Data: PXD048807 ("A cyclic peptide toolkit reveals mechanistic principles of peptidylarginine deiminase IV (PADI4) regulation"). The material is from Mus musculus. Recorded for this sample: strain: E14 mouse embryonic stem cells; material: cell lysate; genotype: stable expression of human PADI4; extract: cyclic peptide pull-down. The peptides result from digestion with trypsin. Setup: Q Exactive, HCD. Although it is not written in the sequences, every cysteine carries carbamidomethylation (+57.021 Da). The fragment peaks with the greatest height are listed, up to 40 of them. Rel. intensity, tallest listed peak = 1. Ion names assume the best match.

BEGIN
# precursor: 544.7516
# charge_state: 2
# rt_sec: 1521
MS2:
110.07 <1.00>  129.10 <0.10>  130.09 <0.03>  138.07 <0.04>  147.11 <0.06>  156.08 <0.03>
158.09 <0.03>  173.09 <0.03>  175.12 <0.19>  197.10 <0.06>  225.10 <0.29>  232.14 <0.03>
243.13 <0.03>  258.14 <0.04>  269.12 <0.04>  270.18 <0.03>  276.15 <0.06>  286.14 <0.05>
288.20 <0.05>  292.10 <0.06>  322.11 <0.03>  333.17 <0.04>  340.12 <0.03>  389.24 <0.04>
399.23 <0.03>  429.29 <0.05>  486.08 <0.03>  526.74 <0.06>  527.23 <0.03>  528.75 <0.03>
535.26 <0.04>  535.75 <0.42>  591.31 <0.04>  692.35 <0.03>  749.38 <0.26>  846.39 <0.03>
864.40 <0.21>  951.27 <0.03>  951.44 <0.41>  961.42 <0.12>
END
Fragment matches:
175.12,y1
591.31,y5
692.35,y6
749.38,y7
864.40,y8
951.44,y9
225.10,b2
340.12,b3
158.09,y1-NH3
846.39,y8-H2O
322.11,b3-H2O
197.10,a2
535.75,parent-H2O^2+
243.13,int(LE)
110.07,imm H
Candidate peptides:
- HSN(deam)GTSSLER 0.98
Mass error: -0.7 ppm | Share of listed intensity explained: 73% | Bond coverage: 6 of 9 | Measured neutral mass: 1087.489 Da | Order not fixed by the main ion series: S6-E9